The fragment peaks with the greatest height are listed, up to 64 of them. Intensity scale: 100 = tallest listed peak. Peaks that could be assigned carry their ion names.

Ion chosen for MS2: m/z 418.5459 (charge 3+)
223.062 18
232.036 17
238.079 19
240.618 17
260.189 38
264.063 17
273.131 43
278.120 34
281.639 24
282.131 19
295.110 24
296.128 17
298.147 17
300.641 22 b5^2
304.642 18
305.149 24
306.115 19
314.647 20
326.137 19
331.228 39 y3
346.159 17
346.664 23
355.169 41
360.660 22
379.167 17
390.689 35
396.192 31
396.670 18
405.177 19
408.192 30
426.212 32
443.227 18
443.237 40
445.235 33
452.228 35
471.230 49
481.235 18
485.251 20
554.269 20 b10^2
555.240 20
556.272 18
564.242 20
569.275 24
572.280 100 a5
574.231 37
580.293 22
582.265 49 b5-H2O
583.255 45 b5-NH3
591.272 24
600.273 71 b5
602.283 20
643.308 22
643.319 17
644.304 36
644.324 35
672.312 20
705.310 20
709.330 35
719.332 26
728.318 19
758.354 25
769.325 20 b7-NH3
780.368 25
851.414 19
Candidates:
- DAEQRGEHALK (0.45)
Precursor neutral mass: 1252.616 Da

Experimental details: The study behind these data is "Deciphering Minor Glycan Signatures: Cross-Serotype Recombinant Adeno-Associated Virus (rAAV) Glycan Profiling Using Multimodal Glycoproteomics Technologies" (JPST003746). Recorded for this sample: organism: adeno-associated virus (recombinant vector); material: purified recombinant AAV vector preparation. The proteins had been digested by Asp-N. Run on timsTOF fleX MALDI-2.